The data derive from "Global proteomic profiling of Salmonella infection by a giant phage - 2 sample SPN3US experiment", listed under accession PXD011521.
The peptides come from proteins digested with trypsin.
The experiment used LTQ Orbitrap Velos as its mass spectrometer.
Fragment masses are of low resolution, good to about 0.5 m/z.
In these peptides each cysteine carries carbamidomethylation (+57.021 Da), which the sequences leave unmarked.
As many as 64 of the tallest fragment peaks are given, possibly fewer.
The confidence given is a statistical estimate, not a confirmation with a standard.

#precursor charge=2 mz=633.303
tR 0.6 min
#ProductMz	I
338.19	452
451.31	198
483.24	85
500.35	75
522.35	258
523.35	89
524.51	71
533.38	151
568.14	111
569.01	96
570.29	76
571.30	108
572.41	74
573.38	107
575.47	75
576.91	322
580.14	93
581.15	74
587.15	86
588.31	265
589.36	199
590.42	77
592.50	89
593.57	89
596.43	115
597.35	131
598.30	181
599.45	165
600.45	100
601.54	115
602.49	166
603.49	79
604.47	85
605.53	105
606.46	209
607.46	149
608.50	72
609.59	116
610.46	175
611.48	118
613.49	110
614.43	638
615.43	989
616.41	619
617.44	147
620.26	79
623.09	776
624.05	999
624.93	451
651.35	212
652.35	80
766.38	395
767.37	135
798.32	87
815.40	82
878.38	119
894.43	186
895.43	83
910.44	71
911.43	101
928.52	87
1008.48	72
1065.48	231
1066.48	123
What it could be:
1. LSGNQDEAIYR - 65%
2. LSGNQDEALYR - 30%
Mass alone cannot separate the I and L versions.
Precursor neutral mass: 1264.591 Da
Ions assigned under the best match: 338.19 y2, 451.31 y3, 483.24 b5-NH3, 500.35 b5, 522.35 y4, 523.35 y4 13C, 533.38 y9^2+, 576.91 y10^2+, 597.35 b6-H2O, 598.30 b6-NH3, 615.43 b6, 624.05 precursor-H2O^2+, 651.35 y5, 652.35 y5 13C, 766.38 y6, 767.37 y6 13C, 798.32 b8-NH3, 815.40 b8, 894.43 y7, 895.43 y7 13C, 910.44 b9-H2O, 911.43 b9-NH3, 928.52 b9, 1008.48 y8, 1065.48 y9, 1066.48 y9 13C